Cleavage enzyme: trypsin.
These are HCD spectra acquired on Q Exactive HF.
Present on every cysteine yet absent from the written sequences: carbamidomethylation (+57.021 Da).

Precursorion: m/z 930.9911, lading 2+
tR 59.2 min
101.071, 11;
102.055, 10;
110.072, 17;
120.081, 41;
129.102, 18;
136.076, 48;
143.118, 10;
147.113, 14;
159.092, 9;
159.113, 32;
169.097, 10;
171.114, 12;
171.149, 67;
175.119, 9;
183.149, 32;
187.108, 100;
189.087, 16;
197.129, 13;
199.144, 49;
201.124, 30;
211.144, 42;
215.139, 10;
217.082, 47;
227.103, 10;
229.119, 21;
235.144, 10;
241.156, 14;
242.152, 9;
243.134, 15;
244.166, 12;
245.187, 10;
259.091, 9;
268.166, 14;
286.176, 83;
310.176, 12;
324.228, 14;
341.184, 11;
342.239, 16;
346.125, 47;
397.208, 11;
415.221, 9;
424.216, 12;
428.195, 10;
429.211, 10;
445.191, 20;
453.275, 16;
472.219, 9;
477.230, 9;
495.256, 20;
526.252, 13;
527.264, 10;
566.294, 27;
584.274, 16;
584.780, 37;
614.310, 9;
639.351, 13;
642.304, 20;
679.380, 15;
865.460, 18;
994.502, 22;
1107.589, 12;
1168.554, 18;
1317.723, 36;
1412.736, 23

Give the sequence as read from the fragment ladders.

The precursor is at m/z 930.9911, its charge is 2+, and its neutral mass is 1859.968 Da.

y series | from C-terminus | start H2O + H+ (19.018):
y1 147.113: +128.095 = K
y2 310.176: +163.063 = Y
y3 424.216: +114.040 = N
y4 495.256: +71.040 = A
y5 566.294: +71.038 = A
y6 679.380: +113.086 = L/I
y7 865.460: +186.080 = W
y8 994.502: +129.042 = E
y9 1107.589: +113.087 = L/I
y11 1317.723: +210.134 = tentatively L/I + P, order unknown
MH+ exceeds the last y ion by 543.25, corresponding to residues not identified by this step

b series, reading in from the N-terminus, initial value a proton (1.007):
b2 199.144: +198.137 = perhaps V + V
b3 286.176: +87.032 = S
b4 415.221: +129.045 = E

b 415.221 plus y 1317.723 differs from the neutral mass plus two protons by 129.04 = E

Reading, N- to C-terminus: [198.137]SEE[210.134]LEWLAANYK (unresolved stretches are given as masses). Leu and Ile weigh the same, so both are written L.

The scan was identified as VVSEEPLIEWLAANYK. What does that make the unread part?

198.137 = VV (calculated 198.137)
210.134 = PL (calculated 210.137)
Total: 1859.967 Da calculated, 1859.968 Da from the precursor.

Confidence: 0.99
Explained peaks: 147.113: y1, 310.176: y2, 424.216: y3, 495.256: y4, 566.294: y5, 679.380: y6, 865.460: y7, 994.502: y8, 1107.589: y9, 1317.723: y11, 199.144: b2, 286.176: b3, 415.221: b4, 129.102: y1-H2O, 268.166: b3-H2O, 397.208: b4-H2O, 526.252: b5-H2O, 171.149: a2, 324.228: internal-PLI, 346.125: internal-SEE, 429.211: internal-IEW, 445.191: internal-VSEE, 639.351: internal-PLIEW, 102.055: imm(E), 136.076: imm(Y), 159.092: imm(W)